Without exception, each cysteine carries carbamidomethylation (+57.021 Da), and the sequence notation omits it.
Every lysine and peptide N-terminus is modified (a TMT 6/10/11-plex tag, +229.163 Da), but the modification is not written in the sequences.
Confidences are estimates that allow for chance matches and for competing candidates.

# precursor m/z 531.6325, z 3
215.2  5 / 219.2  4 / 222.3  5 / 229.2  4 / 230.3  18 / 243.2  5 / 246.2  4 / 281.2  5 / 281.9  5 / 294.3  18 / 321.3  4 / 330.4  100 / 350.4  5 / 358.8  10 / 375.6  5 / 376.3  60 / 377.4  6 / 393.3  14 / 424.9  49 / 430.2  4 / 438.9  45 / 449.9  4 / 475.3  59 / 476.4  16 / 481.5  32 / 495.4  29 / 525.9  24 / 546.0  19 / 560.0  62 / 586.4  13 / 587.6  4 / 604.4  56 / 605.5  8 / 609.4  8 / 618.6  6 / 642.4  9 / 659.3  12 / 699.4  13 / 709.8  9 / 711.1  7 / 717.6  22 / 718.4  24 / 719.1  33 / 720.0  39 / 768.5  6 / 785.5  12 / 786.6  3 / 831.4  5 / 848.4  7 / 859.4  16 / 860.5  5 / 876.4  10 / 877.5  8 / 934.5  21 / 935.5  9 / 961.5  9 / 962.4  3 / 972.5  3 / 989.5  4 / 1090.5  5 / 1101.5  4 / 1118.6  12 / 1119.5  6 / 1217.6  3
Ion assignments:
| m/z | ion |
|---|---|
| 376.3 | y(1) |
| 475.3 | y(2) |
| 604.4 | y(3) |
| 717.6 | y(4) |
| 934.5 | y(6) |
| 659.3 | b(4) |
| 330.4 | b(4)++ |
| 358.8 | b(5)++ |
| 876.4 | b(6) |
| 438.9 | b(6)++ |
| 989.5 | b(7) |
| 495.4 | b(7)++ |
| 1118.6 | b(8) |
| 560.0 | b(8)++ |
| 1217.6 | b(9) |
| 609.4 | b(9)++ |
| 586.4 | y(3)-H2O |
| 699.4 | y(4)-H2O |
| 642.4 | b(4)-NH3 |
| 972.5 | b(7)-NH3 |
| 1101.5 | b(8)-NH3 |
| 859.4 | b(6)-NH3 or y(5)-H2O |
| 377.4 | y(1) M+1 |
| 476.4 | y(2) M+1 |
| 587.6 | y(3)-H2O M+1 |
| 605.5 | y(3) M+1 |
| 935.5 | y(6) M+1 |
Sequences that fit:
1) RASDGCLEVK (0.99)
Mods: only the fixed ones
Elemental formula: C61[13C]8H119N17[15N]2O21S
Calculated mass: 1591.8758 Da
Precursor error: -0.1 ppm
Explained intensity: 59%
Bond coverage: 6 of 9
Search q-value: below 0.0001
Residues the ladder does not order: R1-D4

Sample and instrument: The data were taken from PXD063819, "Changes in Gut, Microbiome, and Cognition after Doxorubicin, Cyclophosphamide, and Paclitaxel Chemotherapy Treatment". Species: Mus musculus. The digesting enzyme was trypsin. Mass spectrometer: Orbitrap Eclipse. The fragment scans are low resolution (about ±0.5 m/z).